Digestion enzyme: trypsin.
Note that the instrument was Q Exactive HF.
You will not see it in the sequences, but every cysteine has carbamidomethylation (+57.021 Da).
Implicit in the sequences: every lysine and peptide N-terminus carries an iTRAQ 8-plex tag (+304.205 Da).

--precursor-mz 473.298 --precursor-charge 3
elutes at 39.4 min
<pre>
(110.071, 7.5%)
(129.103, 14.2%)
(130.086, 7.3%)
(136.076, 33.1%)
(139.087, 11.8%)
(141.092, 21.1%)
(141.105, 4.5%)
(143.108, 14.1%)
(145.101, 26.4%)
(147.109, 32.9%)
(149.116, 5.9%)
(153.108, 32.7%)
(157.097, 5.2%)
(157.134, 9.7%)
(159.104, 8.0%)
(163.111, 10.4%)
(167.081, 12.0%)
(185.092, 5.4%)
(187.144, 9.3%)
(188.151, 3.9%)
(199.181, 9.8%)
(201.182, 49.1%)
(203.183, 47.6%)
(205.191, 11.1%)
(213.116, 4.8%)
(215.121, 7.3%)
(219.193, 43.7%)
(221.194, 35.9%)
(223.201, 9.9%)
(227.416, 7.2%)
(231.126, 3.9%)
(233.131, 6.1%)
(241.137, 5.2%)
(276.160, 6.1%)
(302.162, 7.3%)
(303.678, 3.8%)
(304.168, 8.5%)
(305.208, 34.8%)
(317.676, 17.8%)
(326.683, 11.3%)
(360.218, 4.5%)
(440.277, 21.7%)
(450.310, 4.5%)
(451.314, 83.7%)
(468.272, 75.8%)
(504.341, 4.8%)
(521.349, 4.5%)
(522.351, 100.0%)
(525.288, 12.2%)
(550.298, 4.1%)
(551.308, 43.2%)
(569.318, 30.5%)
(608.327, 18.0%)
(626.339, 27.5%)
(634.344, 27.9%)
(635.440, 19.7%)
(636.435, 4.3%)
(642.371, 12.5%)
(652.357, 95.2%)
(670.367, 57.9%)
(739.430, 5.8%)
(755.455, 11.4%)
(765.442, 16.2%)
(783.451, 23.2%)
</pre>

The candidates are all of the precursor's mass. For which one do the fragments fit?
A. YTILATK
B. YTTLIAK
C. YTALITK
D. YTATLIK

Choose B, YTTLIAK.

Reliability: very high
Fragment annotation:
mz,ion
522.351,y2
652.357,b3-H2O
451.314,y1
468.272,b1
670.367,b3
551.308,b2-H2O
305.208,cleaved tag
136.076,immonium Y
569.318,b2
783.451,b4
440.277,a1
765.442,b4-H2O
642.371,a3
755.455,a4
504.341,y2-H2O